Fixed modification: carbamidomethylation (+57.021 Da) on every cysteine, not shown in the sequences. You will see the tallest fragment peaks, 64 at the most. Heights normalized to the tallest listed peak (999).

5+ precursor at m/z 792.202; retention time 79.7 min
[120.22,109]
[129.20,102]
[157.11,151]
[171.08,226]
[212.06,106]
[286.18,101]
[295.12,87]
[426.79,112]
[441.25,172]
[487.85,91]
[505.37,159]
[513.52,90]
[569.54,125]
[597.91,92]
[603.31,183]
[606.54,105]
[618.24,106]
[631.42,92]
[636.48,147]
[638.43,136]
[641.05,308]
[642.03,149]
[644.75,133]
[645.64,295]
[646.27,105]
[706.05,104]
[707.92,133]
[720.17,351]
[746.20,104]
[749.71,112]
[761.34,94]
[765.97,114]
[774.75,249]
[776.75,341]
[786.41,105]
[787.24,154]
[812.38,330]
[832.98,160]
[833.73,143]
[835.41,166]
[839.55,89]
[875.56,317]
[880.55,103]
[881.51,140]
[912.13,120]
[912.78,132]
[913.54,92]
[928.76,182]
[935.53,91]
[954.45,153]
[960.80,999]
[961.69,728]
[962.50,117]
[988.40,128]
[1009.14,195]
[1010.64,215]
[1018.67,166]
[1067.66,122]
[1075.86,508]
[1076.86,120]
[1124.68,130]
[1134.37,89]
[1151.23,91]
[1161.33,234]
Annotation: [(120.22, "immonium F"), (157.11, "y1-H2O"), (295.12, "b2"), (505.37, "y9^2+"), (603.31, "b10^2+"), (638.43, "y6-H2O"), (641.05, "y17^3+"), (646.27, "b5"), (720.17, "y12^2+"), (776.75, "y13^2+"), (832.98, "y14^2+"), (880.55, "b7"), (881.51, "y8"), (960.80, "y17^2+"), (1010.64, "b18-H2O^2+"), (1075.86, "y19^2+ or y29^3+"), (1124.68, "y10")]
Peptide call: MYIHTSFPNNTFALGLDDPGTILWQDKPKQNPAAR - very likely, 90%
Modified residues: none
Formula: C179H270N48O52S
Explained intensity: 37%
Backbone bonds with an ion: 11 of 34
Species: Methylorubrum extorquens
Neutral mass: 3955.974 Da

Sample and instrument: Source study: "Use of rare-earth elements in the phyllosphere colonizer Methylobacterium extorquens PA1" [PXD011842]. Organism of origin: Methylorubrum extorquens PA1. Sample details: strain: PA1; material: bacterial cells. Peptides were generated by digestion with trypsin. Instrument and fragmentation method: Orbitrap Fusion, HCD. Fragment masses are of low resolution, good to about 0.5 m/z.